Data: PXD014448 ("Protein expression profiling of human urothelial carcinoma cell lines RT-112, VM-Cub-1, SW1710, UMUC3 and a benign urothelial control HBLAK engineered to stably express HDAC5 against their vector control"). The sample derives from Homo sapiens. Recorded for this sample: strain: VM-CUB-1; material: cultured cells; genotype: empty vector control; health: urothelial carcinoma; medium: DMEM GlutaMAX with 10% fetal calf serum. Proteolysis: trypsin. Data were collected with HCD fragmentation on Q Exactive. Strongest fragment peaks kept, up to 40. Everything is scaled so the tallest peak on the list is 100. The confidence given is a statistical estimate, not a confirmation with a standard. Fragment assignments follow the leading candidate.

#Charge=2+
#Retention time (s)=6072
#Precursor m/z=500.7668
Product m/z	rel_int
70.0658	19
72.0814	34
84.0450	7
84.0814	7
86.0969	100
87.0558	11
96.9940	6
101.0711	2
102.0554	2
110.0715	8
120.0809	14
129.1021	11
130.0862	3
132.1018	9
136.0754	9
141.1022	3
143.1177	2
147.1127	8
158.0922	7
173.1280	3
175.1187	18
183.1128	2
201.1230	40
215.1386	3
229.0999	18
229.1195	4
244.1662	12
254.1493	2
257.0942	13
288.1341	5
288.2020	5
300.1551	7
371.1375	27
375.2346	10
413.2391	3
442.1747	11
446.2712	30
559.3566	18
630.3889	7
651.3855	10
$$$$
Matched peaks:
* 175.1187 = y1 +R
* 288.2020 = y2 +L
* 375.2346 = y3 +S
* 446.2712 = y4 +A
* 559.3566 = y5 +L
* 630.3889 = y6 +A
* 257.0942 = b2 +C(+39.99)L
* 371.1375 = b3 +N
* 442.1747 = b4 +A
* 158.0922 = y1-NH3
* 229.0999 = a2
* 173.1280 = internal SL-CO
* 183.1128 = internal SL-H2O
* 201.1230 = internal SL
* 86.0969 = imm(L/I)
* 87.0558 = imm(N)
Best match: C(+39.99)LNALASLR
Confidence in the match: 75%
Alternatives: something unlisted, 25%
Neutral mass: 999.519 Da